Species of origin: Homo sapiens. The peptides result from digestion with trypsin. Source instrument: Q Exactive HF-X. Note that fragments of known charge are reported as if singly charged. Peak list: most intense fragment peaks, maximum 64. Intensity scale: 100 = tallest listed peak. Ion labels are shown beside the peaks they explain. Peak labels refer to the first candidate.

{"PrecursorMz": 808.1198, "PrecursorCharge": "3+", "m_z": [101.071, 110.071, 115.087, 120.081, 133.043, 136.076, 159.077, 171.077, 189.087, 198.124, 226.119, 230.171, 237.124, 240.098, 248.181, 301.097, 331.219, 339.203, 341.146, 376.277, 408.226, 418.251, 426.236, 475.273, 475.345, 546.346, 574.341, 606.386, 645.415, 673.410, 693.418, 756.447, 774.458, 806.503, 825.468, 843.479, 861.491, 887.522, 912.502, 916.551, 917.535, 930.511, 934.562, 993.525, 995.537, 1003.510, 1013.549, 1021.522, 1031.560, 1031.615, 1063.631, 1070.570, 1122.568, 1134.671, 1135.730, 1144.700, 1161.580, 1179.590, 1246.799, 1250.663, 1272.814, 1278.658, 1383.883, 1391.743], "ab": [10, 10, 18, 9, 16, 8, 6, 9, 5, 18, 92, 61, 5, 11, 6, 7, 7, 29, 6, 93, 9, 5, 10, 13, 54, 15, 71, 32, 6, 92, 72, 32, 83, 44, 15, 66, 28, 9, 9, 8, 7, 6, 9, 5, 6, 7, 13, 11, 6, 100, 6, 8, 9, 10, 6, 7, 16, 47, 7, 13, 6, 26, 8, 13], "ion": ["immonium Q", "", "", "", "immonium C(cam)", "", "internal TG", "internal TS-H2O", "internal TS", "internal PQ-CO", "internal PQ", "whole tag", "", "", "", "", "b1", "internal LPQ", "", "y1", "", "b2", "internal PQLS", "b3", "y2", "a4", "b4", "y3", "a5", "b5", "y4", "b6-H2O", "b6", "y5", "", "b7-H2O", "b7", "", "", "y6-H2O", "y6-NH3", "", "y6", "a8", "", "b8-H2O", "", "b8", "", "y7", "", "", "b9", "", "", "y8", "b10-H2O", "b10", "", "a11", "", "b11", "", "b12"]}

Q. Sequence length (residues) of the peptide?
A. Residue count: 19.

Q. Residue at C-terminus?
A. Lysine (K).

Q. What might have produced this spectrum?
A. (tmt)-TSGVVTSC(cam)TGVLPQLSMVK(tmt)
Posterior probability: 99%

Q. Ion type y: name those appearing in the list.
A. y1, y2, y3, y4, y5, y6, y7 and y8.

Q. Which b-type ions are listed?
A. b1, b2, b3, b4, b5, b6, b7, b8, b9, b10, b11 and b12.